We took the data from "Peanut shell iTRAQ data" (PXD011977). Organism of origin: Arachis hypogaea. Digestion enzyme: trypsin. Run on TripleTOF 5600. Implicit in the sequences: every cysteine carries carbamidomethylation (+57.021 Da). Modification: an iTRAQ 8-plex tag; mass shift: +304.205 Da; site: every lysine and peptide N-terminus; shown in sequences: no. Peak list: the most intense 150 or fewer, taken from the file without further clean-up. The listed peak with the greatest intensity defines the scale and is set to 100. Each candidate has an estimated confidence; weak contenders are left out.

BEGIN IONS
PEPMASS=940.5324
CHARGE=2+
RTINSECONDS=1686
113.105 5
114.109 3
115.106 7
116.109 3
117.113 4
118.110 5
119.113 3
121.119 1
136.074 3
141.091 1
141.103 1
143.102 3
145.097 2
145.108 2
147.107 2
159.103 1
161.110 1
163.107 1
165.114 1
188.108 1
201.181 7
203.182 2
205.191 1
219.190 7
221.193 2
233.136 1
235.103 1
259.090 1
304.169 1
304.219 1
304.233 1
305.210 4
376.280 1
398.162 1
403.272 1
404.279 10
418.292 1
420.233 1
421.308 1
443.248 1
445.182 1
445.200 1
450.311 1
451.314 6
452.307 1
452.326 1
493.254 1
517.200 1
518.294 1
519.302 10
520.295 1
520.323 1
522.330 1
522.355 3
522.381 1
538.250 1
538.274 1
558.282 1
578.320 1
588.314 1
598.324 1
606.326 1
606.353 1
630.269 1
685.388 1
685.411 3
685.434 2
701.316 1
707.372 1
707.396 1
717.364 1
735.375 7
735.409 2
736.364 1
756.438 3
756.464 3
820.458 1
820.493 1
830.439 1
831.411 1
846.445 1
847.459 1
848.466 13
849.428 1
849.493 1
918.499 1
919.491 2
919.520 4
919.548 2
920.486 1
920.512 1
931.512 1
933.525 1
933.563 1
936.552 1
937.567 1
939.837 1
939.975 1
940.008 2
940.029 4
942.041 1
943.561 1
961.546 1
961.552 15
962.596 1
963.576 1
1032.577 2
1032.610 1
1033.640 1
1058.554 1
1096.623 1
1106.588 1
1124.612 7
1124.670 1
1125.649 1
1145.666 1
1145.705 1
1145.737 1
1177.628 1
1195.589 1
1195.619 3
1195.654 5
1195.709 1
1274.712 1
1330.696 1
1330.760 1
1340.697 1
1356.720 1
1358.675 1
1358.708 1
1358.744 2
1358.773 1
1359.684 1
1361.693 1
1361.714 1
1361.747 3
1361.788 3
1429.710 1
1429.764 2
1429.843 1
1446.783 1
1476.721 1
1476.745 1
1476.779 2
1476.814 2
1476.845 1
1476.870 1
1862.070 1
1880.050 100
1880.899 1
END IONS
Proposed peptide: VDSELIYAYAK (99%)
Chemical formula: C73[13C]14H138N18[15N]2O25
Error: -2.7 ppm
Bond coverage: 10 of 10
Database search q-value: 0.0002
Identified fragments:
113.11,tag reporter
114.11,tag reporter
115.11,tag reporter
116.11,tag reporter
117.11,tag reporter
118.11,tag reporter
119.11,tag reporter
121.12,tag reporter
136.07,immonium Y
305.21,cleaved tag
376.28,a1
404.28,b1
443.25,int. SELI
451.31,y1
519.30,b2
522.36,y2
685.41,y3
717.36,b4-H2O
735.38,b4
756.46,y4
830.44,b5-H2O
848.47,b5
919.52,y5
931.51,precursor-H2O²⁺
961.55,b6
1032.61,y6
1096.62,a7
1106.59,b7-H2O
1124.61,b7
1145.71,y7
1177.63,b8-H2O
1195.65,b8
1274.71,y8
1340.70,b9-H2O
1358.71,b9
1361.75,y9
1429.76,b10
1476.78,y10
1880.05,precursor